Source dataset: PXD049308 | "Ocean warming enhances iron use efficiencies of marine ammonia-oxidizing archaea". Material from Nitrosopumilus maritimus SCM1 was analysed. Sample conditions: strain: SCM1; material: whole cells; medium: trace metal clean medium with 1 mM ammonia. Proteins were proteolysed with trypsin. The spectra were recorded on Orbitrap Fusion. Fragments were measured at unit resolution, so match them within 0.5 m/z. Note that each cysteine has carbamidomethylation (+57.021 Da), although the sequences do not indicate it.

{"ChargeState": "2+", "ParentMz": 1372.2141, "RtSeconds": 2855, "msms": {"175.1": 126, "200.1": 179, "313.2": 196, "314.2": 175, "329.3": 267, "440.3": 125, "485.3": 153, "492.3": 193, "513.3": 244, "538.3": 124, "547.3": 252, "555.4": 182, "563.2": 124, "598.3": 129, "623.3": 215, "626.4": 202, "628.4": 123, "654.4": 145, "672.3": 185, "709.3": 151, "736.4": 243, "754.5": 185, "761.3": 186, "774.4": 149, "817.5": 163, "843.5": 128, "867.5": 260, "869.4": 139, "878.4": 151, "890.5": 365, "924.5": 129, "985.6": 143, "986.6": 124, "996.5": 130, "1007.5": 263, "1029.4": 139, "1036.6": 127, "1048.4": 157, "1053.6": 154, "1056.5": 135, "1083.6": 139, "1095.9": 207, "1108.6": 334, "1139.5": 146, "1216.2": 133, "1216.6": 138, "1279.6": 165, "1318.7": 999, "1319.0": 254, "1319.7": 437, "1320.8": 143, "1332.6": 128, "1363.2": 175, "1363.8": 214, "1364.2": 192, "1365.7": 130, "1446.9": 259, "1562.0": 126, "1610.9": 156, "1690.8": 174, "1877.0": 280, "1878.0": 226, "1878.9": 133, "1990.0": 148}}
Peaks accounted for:
175.1	y(1) +R
329.3	y(3) +PG
492.3	y(4) +Y
623.3	y(5) +M
878.4	y(8) +AAL
1007.5	y(9) +E
1318.7	y(12) +PTI
1446.9	y(13) +K
1562.0	y(14) +D
1690.8	y(15) +E
1877.0	y(16) +W
1990.0	y(17) +L
1216.2	y(21) 2+
200.1	b(2) +AQ
313.2	b(3) +I
513.3	b(5) +AE
626.4	b(6) +L
754.5	b(7) +Q
867.5	b(8) +L
1053.6	b(9) +W
1036.6	b(9)-NH3
1279.6	b(11)-H2O
485.3	a(5)
598.3	a(6)
736.4	y(6) or b(7)-H2O
1363.2	prec-H2O 2+
1878.0	y(16) isotope
Potential peptides:
  AQIAELQLWEDKPTIEAALMYPGR [confident]
PTMs: none
Formula: C124H195N31O37S
Calculated mass: 2742.4051 Da
Share of listed intensity explained: 48%
Cleavages seen: 16 of 23
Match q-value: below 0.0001
Protein match: Fructose-1,6-bisphosphate aldolase/phosphatase (fbp, A9A3J9)
Residues: 176-199